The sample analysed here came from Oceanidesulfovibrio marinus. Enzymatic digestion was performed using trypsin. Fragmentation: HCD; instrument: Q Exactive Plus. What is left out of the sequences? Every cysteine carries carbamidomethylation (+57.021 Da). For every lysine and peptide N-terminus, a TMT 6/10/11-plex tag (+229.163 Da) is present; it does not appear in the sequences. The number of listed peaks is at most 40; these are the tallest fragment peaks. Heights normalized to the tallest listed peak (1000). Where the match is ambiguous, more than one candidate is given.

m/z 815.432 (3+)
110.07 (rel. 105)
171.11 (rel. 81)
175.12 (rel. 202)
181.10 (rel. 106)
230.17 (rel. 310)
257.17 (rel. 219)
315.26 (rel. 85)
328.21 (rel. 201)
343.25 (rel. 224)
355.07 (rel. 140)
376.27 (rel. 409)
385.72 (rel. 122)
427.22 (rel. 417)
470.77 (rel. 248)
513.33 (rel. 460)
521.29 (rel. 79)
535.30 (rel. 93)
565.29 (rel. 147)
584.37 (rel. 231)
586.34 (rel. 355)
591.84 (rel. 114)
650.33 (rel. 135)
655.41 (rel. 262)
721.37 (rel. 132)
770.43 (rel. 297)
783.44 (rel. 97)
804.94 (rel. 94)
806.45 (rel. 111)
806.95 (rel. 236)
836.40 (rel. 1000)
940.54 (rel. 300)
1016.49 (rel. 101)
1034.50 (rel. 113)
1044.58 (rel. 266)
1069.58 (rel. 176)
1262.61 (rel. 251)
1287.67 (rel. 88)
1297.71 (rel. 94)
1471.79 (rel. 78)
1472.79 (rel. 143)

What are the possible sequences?
GYAEADPTLDIEGIDAAHK
Confidence: 0.99

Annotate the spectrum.
y1: 376.27
y2: 513.33
y2++: 257.17
y3: 584.37
y4: 655.41
y4++: 328.21
y5: 770.43
y5++: 385.72
y7: 940.54
y7++: 470.77
y8: 1069.58
y8++: 535.30
y9++: 591.84
y13++: 804.94
b3: 521.29
b4: 650.33
b5: 721.37
b6: 836.40
b8: 1034.50
b10: 1262.61
b8-H2O: 1016.49
internal-GI: 171.11
internal-DPTL: 427.22
immonium H: 110.07
tag ion: 230.17

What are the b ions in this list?
b3, b4, b5, b6, b8 and b10.